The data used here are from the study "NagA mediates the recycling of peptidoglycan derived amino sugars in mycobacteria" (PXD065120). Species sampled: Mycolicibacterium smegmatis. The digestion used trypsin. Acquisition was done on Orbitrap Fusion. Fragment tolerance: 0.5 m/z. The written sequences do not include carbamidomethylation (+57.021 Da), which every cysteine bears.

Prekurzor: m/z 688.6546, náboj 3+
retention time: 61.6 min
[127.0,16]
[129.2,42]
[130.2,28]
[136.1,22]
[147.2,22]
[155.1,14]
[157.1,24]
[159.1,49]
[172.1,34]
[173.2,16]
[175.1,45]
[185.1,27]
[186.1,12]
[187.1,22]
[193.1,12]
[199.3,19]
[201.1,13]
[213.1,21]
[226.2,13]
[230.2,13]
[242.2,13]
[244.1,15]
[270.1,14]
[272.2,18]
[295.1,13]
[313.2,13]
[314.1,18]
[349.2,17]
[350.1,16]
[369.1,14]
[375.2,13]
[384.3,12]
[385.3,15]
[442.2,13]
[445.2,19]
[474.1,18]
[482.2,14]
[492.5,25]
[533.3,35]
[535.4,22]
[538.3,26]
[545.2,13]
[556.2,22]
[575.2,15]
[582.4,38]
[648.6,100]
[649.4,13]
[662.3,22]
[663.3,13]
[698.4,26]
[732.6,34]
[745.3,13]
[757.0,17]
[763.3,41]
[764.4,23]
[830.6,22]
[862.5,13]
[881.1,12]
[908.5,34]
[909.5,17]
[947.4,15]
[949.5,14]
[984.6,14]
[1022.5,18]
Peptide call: GNADGWPDTKNPLYADAMK (almost certain, 99%)
Molecular formula: C90H134N24O30S; Explained intensity: 30%; Backbone bonds with an ion: 7 of 18; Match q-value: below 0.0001; From protein: Beta-ketoadipyl CoA thiolase (MSMEG_5273, A0R2Y1); Position in protein: 126-144; Order taken from the database: G1-N2, A3-W6, P7-K10, P12-Y14, A15-D16, A17-M18
Fragment ions:
[127.0,16] = none
[129.2,42] = y1-H2O
[130.2,28] = none
[136.1,22] = Y immonium
[147.2,22] = y1
[155.1,14] = b2-NH3
[157.1,24] = none
[159.1,49] = W immonium
[172.1,34] = b2
[173.2,16] = none
[175.1,45] = y3++
[185.1,27] = none
[186.1,12] = none
[187.1,22] = none
[193.1,12] = none
[199.3,19] = none
[201.1,13] = none
[213.1,21] = none
[226.2,13] = b3-NH3
[230.2,13] = none
[242.2,13] = none
[244.1,15] = none
[270.1,14] = none
[272.2,18] = none
[295.1,13] = none
[313.2,13] = none
[314.1,18] = none
[349.2,17] = y3
[350.1,16] = none
[369.1,14] = none
[375.2,13] = none
[384.3,12] = none
[385.3,15] = none
[442.2,13] = none
[445.2,19] = none
[474.1,18] = none
[482.2,14] = none
[492.5,25] = none
[533.3,35] = none
[535.4,22] = y5
[538.3,26] = none
[545.2,13] = none
[556.2,22] = none
[575.2,15] = none
[582.4,38] = none
[648.6,100] = none
[649.4,13] = none
[662.3,22] = none
[663.3,13] = none
[698.4,26] = y6 or b7
[732.6,34] = y13++
[745.3,13] = none
[757.0,17] = none
[763.3,41] = none
[764.4,23] = none
[830.6,22] = none
[862.5,13] = none
[881.1,12] = none
[908.5,34] = y8
[909.5,17] = y8 isotope
[947.4,15] = none
[949.5,14] = none
[984.6,14] = none
[1022.5,18] = y9